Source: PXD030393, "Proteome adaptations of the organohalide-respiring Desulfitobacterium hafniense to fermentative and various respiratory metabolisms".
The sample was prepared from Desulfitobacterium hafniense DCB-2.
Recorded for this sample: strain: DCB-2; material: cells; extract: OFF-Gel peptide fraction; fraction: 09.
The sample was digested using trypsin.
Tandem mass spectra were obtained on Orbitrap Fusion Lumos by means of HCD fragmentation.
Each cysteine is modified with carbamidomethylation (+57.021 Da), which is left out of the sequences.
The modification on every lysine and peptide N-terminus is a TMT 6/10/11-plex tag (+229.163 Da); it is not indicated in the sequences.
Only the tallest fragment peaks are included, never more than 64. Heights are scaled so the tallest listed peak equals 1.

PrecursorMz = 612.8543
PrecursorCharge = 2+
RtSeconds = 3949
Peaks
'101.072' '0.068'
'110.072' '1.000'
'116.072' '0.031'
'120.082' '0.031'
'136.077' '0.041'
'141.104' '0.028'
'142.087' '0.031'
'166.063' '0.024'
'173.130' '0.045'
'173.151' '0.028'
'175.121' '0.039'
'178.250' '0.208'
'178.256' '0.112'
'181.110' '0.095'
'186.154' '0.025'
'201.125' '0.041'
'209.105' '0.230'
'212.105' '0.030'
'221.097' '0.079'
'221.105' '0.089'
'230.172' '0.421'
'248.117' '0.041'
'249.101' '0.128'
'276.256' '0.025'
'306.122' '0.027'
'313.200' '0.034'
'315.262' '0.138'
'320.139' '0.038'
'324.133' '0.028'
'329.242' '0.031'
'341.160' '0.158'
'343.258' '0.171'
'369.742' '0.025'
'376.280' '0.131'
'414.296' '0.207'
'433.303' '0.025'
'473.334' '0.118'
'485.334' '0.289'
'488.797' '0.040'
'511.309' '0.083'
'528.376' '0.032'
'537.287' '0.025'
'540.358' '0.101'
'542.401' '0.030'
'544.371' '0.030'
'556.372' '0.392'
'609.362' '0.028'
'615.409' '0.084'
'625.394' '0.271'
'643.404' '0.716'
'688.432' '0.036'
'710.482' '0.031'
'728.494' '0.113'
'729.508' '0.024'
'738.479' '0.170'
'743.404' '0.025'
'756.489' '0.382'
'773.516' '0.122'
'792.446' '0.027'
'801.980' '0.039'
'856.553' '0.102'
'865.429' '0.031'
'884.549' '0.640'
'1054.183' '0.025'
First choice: IAAASLQHAN (prob. 0.99)
Chemical formula: C50[13C]4H90N15[15N]O16
Bonds covered: 8 of 9
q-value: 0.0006
Protein: Signal recognition particle protein (ffh, B8FRL7)
Location: 169-178
Species: Desulfitobacterium hafniense
Observed mass: 1223.694 Da
Order not fixed by the main ion series: A9-N10
Peak assignments: {"y3 +HAN": 341.16, "b1 +I": 343.26, "b2 +A": 414.30, "b3 +A": 485.33, "b4 +A": 556.37, "b5 +S": 643.40, "b6 +L": 756.49, "b7 +Q": 884.55, "b8^2+ +H": 511.31, "y3-NH3": 324.13, "y9-NH3": 865.43, "b5-H2O": 625.39, "b6-H2O": 738.48, "a1": 315.26, "a4": 528.38, "a5": 615.41, "a6": 728.49, "a7": 856.55, "internal-SL-CO": 173.13, "internal-HA-CO": 181.11, "internal-SL": 201.13, "internal-HA": 209.11, "immonium Q": 101.07, "immonium H": 110.07, "cleaved tag": 230.17}